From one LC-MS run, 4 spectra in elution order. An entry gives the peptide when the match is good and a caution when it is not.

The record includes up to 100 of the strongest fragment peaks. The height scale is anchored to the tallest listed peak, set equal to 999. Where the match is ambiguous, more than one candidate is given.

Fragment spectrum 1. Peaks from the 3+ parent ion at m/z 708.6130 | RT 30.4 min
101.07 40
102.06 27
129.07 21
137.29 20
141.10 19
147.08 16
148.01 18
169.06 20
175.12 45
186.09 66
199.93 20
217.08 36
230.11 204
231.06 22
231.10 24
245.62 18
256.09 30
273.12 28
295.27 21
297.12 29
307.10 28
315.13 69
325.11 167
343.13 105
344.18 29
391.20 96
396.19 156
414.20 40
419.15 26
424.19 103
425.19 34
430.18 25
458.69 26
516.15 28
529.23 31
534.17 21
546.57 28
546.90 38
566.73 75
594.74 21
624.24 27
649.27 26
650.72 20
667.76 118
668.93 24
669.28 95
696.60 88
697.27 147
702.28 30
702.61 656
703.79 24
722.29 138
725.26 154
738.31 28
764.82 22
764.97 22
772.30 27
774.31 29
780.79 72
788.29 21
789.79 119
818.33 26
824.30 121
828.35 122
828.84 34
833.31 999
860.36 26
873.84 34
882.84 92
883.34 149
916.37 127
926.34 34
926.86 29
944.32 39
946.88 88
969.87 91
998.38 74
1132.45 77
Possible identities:
#1 QGSSVSQ[+0.9840]DSDSEGHSEDSER [0.99]
Backbone bonds with an ion: 15 of 19 | From protein: Filaggrin (FLG, P20930) | Taxon: Homo sapiens
Fragment annotation: a(1) = 101.07, imm. E = 102.06, b(2)-NH3 = 169.06, y(1) = 175.12, b(2) = 186.09, internal SQ[+0.9840] = 217.08, b(3)-NH3 = 256.09, b(3) = 273.12, b(4)-NH3 = 343.13, y(3) = 391.20, y(7)++ = 430.18, y(8)++ = 458.69, b(6)-NH3 = 529.23, y(10)++ = 566.73, y(11)++ = 624.24, y(12)++ = 667.76, parent-H2O+++ = 702.61, y(6) = 722.29, y(13)++ = 725.26, b(8)-H2O = 772.30, y(14)-H2O++ = 780.79, y(14)++ = 789.79, y(15)-H2O++ = 824.30, y(15)++ = 833.31, y(16)-H2O++ = 873.84, y(16)++ = 882.84, y(16)++ M+1 = 883.34, y(8) = 916.37, y(18)++ = 969.87, y(19)++ = 998.38, y(10) = 1132.45

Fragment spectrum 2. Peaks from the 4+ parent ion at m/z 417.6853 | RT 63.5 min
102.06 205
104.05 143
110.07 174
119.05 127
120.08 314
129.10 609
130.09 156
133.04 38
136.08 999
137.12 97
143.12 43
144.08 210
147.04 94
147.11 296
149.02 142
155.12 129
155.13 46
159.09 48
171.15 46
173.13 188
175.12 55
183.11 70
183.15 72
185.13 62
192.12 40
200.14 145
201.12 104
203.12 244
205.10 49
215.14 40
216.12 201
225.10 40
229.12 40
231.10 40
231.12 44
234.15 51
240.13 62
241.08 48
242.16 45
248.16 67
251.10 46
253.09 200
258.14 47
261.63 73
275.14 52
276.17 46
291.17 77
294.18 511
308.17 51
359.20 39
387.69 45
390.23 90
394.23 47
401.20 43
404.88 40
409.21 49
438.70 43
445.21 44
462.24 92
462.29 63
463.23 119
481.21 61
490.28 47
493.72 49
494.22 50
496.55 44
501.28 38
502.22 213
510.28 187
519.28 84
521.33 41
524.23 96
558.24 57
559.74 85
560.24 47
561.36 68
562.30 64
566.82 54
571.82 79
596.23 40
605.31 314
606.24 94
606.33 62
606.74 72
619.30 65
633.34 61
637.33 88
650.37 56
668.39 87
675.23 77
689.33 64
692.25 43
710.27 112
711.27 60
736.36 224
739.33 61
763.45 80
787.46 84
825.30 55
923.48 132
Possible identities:
#1 YKEEN[+0.9840]NDHLDDFK [0.80]
#2 YKEENN[+0.9840]DHLDDFK [0.20]
Localization is not certain.
From protein: Ubiquitin carboxyl-terminal hydrolase 8 (USP8, P40818) | Taxon: Homo sapiens
Fragment annotation under the best match: imm. E = 102.06, imm. H = 110.07, imm. F = 120.08, y(1)-H2O = 129.10, y(1)-NH3 = 130.09, imm. Y = 136.08, y(1) = 147.11, b(2)-NH3 = 275.14, y(2)-H2O = 276.17, y(2) = 294.18, y(6)++ = 387.69, y(3) = 409.21, y(7)++ = 445.21, internal DHLD = 481.21, y(8)-NH3++ = 493.72, y(8)-NH3++ M+1 = 494.22, y(8)++ = 502.22, y(4) = 524.23, y(9)++ = 559.74, y(5)-H2O = 619.30, y(5) = 637.33

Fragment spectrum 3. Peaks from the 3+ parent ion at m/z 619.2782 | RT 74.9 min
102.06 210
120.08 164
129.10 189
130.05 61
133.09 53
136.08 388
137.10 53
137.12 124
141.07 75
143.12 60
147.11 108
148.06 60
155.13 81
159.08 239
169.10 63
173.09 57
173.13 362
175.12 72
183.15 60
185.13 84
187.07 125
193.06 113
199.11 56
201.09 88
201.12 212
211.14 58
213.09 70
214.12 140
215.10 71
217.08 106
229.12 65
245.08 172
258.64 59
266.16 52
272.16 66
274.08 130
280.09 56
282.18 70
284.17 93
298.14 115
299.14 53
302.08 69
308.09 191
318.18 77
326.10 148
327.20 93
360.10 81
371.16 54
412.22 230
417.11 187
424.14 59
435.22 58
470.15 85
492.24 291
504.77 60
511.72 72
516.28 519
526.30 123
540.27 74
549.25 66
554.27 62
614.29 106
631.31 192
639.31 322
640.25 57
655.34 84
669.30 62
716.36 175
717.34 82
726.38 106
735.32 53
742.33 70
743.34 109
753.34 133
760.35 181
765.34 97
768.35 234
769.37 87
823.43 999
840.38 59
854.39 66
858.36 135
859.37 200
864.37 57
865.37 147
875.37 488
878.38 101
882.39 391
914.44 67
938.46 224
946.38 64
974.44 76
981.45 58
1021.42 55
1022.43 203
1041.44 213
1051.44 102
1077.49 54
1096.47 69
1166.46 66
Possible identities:
#1 LPPNTN[+0.9840]DEVDEDPTGNK [0.50]
#2 LPPN[+0.9840]TNDEVDEDPTGNK [0.45]
Localization is not certain.
From protein: Splicing factor 3B subunit 3 (SF3B3, Q15393) | Taxon: Homo sapiens
Fragment annotation under the best match: imm. E = 102.06, y(1)-H2O = 129.10, y(1) = 147.11, a(2) = 183.15, b(2) = 211.14, y(5)++ = 258.64, y(3) = 318.18, internal N[+0.9840]DE = 360.10, internal DPTG = 371.16, y(5) = 516.28, y(6) = 631.31, b(7)-H2O = 735.32, b(7) = 753.34, y(7) = 760.35, a(8) = 854.39, b(8)-H2O = 864.37, b(8)-NH3 = 865.37, y(8) = 875.37, b(8) = 882.39, y(9) = 974.44, b(9) = 981.45, b(10) = 1096.47

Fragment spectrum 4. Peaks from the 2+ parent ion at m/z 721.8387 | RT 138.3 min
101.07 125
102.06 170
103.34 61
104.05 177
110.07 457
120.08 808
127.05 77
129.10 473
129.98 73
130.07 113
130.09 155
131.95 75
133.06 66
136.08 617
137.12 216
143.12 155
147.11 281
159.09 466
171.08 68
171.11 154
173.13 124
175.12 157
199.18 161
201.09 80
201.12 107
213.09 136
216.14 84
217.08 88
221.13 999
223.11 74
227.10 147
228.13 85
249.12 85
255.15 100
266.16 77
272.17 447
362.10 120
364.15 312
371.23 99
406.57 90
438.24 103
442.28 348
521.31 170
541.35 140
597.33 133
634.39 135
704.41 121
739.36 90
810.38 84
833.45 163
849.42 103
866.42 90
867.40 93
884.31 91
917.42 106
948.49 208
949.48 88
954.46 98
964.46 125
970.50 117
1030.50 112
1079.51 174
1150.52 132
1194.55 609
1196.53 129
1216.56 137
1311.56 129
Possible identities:
#1 TFN[+0.9840]MDEYVGLPR [0.99]
Backbone bonds with an ion: 9 of 11
Fragment annotation: imm. E = 102.06, imm. M = 104.05, imm. F = 120.08, imm. Y = 136.08, internal GL-CO = 143.12, internal GL = 171.11, y(1) = 175.12, a(2) = 221.13, b(2) = 249.12, y(2)-NH3 = 255.15, y(2) = 272.17, internal N[+0.9840]MD = 362.10, b(3) = 364.15, y(4) = 442.28, y(5) = 541.35, y(6) = 704.41, y(7) = 833.45, b(7)-H2O = 884.31, y(8) = 948.49, y(9) = 1079.51, y(10) = 1194.55

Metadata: Sampled organism(s): Homo sapiens. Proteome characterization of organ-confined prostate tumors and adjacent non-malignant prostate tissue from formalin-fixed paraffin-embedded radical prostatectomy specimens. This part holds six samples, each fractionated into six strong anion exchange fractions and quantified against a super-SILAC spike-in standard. Recorded for this sample: material: prostate tissue, FFPE radical prostatectomy; extract: whole cell protein extract, FASP digest; method: super-SILAC spike-in, SAX fractionation, Q Exactive. Proteins were proteolysed with trypsin. Fragmentation used: HCD.